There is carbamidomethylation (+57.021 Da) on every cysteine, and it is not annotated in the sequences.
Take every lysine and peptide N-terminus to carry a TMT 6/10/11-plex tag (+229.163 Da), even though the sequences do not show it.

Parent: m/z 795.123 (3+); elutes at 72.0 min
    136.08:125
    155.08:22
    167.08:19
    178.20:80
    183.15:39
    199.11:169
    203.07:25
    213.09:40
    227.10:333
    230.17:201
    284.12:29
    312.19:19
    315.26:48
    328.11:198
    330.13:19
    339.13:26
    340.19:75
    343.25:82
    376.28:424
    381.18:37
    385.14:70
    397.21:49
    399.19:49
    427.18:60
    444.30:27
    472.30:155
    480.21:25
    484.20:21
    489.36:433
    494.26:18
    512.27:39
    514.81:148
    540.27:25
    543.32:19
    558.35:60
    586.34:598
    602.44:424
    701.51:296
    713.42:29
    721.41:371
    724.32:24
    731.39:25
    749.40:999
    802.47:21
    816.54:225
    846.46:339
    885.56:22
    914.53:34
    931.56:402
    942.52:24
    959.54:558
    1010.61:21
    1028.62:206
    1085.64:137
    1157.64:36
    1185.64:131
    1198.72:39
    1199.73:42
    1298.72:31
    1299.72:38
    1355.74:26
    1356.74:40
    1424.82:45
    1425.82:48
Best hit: LENYPIPELGPN(deam)DVLLK - very strong
PTMs: deamidation on N12; Share of listed intensity explained: 89%; Protein: Sorbitol dehydrogenase (Sord, Q64442); Taxon: Mus musculus; Order not shown by the fragments: P7-E8, P11-N12
Peak identities:
mz,ion
376.28,y1
489.36,y2
602.44,y3
701.51,y4
816.54,y5
1028.62,y7
514.81,y7^2
1085.64,y8
543.32,y8^2
1198.72,y9
1424.82,y11
343.25,b1
472.30,b2
586.34,b3
749.40,b4
846.46,b5
959.54,b6
1185.64,b8
1298.72,b9
1355.74,b10
914.53,y6-NH3
1010.61,y7-H2O
731.39,b4-H2O
942.52,b6-NH3
315.26,a1
444.30,a2
558.35,a3
721.41,a4
1157.64,a8
155.08,internal GP
199.11,internal PE-CO
213.09,internal PN(deam)
227.10,internal PE
328.11,internal PN(deam)D
330.13,internal N(deam)DV
340.19,internal IPE
385.14,internal GPN(deam)D
397.21,internal PELG
427.18,internal PN(deam)DV
494.26,internal PELGP
540.27,internal PN(deam)DVL
136.08,Imm-Y
230.17,cleaved tag
1199.73,y9 isotope
1299.72,b9 isotope
1356.74,b10 isotope
1425.82,y11 isotope

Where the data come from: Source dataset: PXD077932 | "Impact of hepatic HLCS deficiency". Sample species: Mus musculus. Conditions of this sample: run type: fraction series; material: liver; genotype: Hlcs floxed; time: 24 h fasted; tmt mix: eGFP-injected control and iCre-injected Hlcs liver knockout; fraction: 4. The sample was digested using trypsin. Acquired on Orbitrap Fusion Lumos with HCD.